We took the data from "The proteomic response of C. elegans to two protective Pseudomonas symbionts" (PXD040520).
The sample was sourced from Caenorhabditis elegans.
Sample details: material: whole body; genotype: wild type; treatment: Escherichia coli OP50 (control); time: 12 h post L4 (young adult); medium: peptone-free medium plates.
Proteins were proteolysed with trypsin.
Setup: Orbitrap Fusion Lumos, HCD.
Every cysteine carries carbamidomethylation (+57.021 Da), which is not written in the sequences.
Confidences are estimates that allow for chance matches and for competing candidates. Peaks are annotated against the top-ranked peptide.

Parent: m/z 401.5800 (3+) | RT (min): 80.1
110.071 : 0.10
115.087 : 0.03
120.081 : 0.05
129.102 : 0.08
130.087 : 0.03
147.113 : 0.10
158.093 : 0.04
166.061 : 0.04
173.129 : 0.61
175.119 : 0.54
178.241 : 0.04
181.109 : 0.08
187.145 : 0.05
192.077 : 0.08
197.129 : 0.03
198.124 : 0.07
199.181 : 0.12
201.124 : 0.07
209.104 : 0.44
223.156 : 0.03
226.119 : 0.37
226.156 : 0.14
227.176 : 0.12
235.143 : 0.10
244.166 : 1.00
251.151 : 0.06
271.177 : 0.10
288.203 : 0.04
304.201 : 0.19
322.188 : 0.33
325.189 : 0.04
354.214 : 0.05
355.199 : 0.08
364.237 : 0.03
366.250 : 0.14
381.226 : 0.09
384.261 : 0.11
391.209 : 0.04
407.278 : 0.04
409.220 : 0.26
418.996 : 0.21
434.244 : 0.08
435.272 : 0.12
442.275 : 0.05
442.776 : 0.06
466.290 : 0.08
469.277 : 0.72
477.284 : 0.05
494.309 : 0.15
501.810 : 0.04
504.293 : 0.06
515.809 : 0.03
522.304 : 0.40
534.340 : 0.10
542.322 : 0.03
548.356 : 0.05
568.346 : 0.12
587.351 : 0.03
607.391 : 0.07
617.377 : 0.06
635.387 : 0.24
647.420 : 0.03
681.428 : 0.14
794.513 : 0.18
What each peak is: {"147.11": "y_1+", "244.17": "y_2+", "469.28": "y_4+", "235.14": "y_4++", "568.35": "y_5+", "681.43": "y_6+", "794.51": "y_7+", "466.29": "y_8++", "501.81": "y_9++", "201.12": "b_2+", "409.22": "b_4+", "522.30": "b_5+", "635.39": "b_6+", "129.10": "y_1-H2O+", "130.09": "y_1-NH3+", "226.16": "y_2-H2O+", "354.21": "y_3-H2O+", "355.20": "y_3-NH3+", "391.21": "b_4-H2O+", "504.29": "b_5-H2O+", "617.38": "b_6-H2O+", "173.13": "a_2+", "381.23": "a_4+", "494.31": "a_5+", "607.39": "a_6+", "181.11": "internal AH-CO", "197.13": "internal VP", "198.12": "internal PQ-CO", "199.18": "internal LL-CO", "209.10": "internal AH", "223.16": "internal HL-CO", "226.12": "internal PQ", "227.18": "internal LL", "251.15": "internal HL", "322.19": "internal LAH", "325.19": "internal VPQ", "364.24": "internal HLL", "435.27": "internal LAHL", "110.07": "immonium H"}
Putative peptide: SLAHLLVPQPK
Posterior probability: 0.99
Also possible: none found
Modifications: none
Calculated monoisotopic mass: 1201.7183 Da
Precursor mass error: -0.1 ppm
Intensity explained: 76%
Cleavages seen: 8 of 10
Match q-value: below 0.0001
Protein: Clustered mitochondria protein homolog (clu-1, P34466)
Protein positions: 194-204
Organism: Caenorhabditis elegans
Precursor neutral mass: 1201.718 Da
Stretches of unproven order: S1-L2, P8-Q9